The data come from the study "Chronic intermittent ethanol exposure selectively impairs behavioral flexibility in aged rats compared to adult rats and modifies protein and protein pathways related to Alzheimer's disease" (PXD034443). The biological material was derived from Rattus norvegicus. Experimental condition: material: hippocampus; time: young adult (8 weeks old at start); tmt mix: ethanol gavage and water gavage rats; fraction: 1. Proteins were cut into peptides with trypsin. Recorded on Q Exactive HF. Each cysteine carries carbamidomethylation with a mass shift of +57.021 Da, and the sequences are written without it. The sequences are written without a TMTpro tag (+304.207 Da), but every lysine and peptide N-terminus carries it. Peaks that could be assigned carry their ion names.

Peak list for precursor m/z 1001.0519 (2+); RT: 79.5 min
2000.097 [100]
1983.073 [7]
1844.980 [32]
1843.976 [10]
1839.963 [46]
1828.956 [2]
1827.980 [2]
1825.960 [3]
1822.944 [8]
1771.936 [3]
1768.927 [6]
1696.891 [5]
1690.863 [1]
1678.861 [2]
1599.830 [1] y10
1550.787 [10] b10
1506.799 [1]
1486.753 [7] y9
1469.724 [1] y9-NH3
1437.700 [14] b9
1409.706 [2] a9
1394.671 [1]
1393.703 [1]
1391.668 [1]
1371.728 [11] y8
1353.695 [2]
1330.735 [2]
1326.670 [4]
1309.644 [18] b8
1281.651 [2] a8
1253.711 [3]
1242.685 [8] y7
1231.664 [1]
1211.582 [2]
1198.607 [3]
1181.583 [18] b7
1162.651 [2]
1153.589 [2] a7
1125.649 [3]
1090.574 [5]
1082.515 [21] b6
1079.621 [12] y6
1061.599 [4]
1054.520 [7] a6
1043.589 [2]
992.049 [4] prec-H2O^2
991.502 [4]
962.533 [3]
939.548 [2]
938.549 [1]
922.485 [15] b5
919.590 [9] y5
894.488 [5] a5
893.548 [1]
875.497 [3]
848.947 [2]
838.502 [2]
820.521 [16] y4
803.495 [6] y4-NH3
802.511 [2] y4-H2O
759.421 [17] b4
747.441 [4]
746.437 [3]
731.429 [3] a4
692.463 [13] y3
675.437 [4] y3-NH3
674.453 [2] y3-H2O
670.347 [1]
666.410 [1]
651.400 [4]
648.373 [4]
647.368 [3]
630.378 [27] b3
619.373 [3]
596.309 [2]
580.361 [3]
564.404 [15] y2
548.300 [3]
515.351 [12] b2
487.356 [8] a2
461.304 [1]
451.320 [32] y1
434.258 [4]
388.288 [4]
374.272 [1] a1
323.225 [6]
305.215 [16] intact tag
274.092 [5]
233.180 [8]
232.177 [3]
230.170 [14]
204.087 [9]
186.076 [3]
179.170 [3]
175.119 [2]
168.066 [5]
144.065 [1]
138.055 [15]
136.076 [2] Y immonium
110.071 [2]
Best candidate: PIDEYCVQQLK (prob. 0.99)
Mods: only the fixed ones | Calculated monoisotopic mass: 2000.0898 Da | Mass error: -0.3 ppm | Bonds covered: 10 of 10 | Measured neutral mass: 2000.089 Da | Peptide ends: one end was not made by the enzyme